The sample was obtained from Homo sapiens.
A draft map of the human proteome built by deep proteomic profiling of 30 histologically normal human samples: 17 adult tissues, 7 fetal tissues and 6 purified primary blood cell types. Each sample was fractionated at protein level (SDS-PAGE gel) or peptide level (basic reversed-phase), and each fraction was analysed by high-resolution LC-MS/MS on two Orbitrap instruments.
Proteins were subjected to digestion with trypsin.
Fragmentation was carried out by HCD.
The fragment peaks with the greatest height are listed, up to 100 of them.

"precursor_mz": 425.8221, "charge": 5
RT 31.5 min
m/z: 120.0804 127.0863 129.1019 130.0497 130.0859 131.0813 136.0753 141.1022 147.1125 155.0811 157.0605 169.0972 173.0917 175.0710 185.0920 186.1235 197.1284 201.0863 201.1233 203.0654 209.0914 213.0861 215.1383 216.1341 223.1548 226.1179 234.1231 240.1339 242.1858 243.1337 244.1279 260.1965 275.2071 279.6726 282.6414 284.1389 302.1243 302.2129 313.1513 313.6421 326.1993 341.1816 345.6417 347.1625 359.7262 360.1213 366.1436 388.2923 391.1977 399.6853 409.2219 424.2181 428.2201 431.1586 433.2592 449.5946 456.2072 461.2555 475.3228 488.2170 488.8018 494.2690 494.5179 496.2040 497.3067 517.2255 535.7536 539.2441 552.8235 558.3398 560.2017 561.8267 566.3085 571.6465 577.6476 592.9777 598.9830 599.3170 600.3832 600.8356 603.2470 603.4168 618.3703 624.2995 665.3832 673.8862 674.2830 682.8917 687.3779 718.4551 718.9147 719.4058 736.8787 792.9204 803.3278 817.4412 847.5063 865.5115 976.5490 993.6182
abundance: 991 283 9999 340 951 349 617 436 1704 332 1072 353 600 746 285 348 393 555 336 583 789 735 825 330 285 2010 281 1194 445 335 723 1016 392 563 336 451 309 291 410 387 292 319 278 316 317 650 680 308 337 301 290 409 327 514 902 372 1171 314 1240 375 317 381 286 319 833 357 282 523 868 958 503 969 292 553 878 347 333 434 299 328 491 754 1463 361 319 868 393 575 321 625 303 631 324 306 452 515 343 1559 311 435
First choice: SDKPDM[+15.9949]AEIEKFDKSKLK (99%)
PTMs: oxidation on M6
Protein match: Thymosin beta-4 (TMSB4X, P62328)
Organism: Homo sapiens
Observed mass: 2124.074 Da
Stretches of unproven order: S1-D2, P4-M6
Fragment assignments: 147.1125 y1+ +K, 260.1965 y2+ +L, 388.2923 y3+ +K, 475.3228 y4+ +S, 603.4168 y5+ +K, 302.2129 y5++, 359.7262 y6++ +D, 865.5115 y7+ +F, 433.2592 y7++, 497.3067 y8++ +K, 561.8267 y9++ +E, 618.3703 y10++ +I, 682.8917 y11++ +E, 598.9830 y15+++, 203.0654 b2+ +SD, 345.6417 b6++, 129.1019 y1-H2O+, 130.0859 y1-NH3+, 242.1858 y2-H2O+, 847.5063 y7-H2O+, 552.8235 y9-H2O++, 673.8862 y11-H2O++, 313.1513 b3-H2O+, 175.0710 a2+, 341.1816 internal DKP, 360.1213 internal PDM[+15.9949], 391.1977 internal KFD, 431.1586 internal PDM[+15.9949]A, 456.2072 internal DKPD, 488.2170 internal KPDM[+15.9949], 560.2017 internal PDM[+15.9949]AE, 120.0804 imm(F), 599.3170 y15+++ 13C